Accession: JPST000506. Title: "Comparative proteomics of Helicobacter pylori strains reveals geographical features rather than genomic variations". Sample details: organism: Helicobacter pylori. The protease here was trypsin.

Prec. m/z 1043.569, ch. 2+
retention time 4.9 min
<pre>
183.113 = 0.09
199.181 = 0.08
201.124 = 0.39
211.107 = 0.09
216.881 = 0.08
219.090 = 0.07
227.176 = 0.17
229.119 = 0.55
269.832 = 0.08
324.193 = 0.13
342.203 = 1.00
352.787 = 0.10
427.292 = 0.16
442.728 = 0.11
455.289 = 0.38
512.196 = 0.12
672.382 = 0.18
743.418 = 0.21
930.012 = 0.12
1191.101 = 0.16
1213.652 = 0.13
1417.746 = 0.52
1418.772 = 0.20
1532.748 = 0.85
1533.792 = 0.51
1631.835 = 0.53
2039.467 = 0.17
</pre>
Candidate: EVLIVDGFDLELAHQLFK
Conf.: 0.90
Could also be: none found
Formula: C98H152N22O28
Calculated mass: 2085.1146 Da
Explained intensity: 82%
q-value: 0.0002
Protein: Polyamine aminopropyltransferase (speE, O25503)
Position in protein: 75-92
Protein's organism: Helicobacter pylori
Measured neutral mass: 2085.123 Da
What each peak is:
199.18  int. LI-CO
201.12  a2
211.11  b2-H2O
227.18  int. LI
229.12  b2
324.19  b3-H2O
342.20  b3
427.29  a4
455.29  b4
672.38  y5
743.42  y6
1213.65  y10
1417.75  y12
1532.75  y13
1533.79  b14-H2O
1631.84  y14